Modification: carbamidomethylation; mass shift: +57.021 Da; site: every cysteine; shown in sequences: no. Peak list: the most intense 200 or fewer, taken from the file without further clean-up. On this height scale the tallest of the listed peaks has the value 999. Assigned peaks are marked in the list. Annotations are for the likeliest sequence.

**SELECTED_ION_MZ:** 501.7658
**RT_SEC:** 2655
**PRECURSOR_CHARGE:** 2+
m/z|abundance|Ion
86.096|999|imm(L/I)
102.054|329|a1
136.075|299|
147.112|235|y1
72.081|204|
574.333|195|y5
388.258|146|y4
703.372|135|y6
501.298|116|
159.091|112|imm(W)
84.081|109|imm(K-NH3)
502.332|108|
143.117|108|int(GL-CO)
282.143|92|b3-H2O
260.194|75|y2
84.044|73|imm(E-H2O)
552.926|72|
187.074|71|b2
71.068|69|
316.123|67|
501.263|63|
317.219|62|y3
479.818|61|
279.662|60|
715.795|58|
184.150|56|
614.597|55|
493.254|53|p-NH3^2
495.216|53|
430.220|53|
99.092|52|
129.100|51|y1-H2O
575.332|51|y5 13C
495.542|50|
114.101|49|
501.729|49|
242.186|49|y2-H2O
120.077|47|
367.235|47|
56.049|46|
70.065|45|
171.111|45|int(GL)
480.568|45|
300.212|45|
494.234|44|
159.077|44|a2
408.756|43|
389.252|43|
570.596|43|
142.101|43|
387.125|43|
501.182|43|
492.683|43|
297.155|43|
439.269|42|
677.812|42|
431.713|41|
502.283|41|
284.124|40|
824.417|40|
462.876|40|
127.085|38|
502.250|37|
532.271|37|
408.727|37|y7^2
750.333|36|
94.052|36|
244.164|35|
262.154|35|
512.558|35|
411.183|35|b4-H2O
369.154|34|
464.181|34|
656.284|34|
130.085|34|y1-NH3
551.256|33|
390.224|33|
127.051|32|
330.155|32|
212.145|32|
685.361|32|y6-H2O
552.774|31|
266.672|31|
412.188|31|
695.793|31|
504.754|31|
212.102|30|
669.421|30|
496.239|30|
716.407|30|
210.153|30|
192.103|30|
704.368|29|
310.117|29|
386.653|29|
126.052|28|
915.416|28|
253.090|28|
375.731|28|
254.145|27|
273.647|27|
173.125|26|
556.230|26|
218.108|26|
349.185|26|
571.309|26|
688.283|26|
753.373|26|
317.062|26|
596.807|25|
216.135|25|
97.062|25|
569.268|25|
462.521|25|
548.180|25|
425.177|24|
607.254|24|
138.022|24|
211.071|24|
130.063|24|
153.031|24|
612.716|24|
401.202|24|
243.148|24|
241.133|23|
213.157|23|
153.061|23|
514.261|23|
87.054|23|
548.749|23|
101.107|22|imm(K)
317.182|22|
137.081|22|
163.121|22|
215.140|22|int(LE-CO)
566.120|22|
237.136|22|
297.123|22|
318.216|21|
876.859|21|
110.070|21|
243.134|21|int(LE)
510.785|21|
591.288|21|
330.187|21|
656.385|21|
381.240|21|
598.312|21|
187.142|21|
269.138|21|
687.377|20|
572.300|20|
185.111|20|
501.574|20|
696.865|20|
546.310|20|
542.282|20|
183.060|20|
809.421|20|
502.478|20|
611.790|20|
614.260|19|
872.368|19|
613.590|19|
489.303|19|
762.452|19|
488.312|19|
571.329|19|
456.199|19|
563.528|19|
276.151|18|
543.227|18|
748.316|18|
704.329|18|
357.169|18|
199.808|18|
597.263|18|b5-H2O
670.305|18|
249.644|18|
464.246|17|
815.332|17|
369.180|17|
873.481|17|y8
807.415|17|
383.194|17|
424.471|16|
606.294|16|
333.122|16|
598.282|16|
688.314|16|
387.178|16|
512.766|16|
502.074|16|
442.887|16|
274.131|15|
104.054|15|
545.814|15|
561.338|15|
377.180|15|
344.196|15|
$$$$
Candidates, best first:
  EGLEWAGLK (confidence 99%)
Elemental formula: C46H71N11O14 | Calculated monoisotopic mass: 1001.5182 Da | Precursor error: -1.1 ppm | Bonds covered: 8 of 8 | Protein match: S-methylmethionine--homocysteine S-methyltransferase BHMT2 (BHMT2, Q9H2M3) | Protein positions: 224-232 | Organism: Homo sapiens | Stretches of unproven order: none

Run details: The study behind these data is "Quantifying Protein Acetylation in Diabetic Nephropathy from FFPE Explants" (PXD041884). The sample was prepared from Homo sapiens. The sample: material: kidney explant tissue (formalin-fixed paraffin-embedded); clinical group: non-diabetic control. The protease here was trypsin. Peptides were fragmented with CID and the spectra were recorded on 6550 iFunnel Q-TOF LC/MS.